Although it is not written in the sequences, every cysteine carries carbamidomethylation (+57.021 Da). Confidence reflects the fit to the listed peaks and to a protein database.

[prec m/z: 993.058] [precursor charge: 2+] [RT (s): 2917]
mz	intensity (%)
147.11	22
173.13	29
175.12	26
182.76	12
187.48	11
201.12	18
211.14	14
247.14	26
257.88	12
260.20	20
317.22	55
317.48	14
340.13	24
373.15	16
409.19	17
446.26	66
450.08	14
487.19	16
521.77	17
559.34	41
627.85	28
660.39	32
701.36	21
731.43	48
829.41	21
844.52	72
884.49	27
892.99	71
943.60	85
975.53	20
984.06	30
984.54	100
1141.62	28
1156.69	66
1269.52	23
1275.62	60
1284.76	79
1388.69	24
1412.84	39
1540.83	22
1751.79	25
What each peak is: 147.11 [y(1)], 260.20 [y(2)], 317.22 [y(3)], 446.26 [y(4)], 559.34 [y(5)], 660.39 [y(6)], 731.43 [y(7)], 844.52 [y(8)], 943.60 [y(9)], 1156.69 [y(11)], 1284.76 [y(12)], 1412.84 [y(13)], 892.99 [y(17)++], 201.12 [b(2)], 701.36 [b(7)], 829.41 [b(8)], 521.77 [b(10)++], 627.85 [b(12)++], 884.49 [y(17)-NH3++], 173.13 [a(2)], 984.06 [p-H2O++], 984.54 [p-NH3++]
Top hit: SLGSNNKQNVVLATIEGLK 99%
Molecular formula: C85H149N25O29
Calculated mass: 1984.0953 Da
Intensity explained: 71%
Protein match: Small ribosomal subunit protein uS5 (rpsE, B0MGV4)
Taxon: Anaerostipes caccae

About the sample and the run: Species in the dataset: Anaerostipes caccae and Pseudoramibacter alactolyticus. Conditions of this sample: material: cells; time: mid-exponential phase. Proteolytic enzyme: trypsin. Note that the data were acquired on Q Exactive with HCD fragmentation.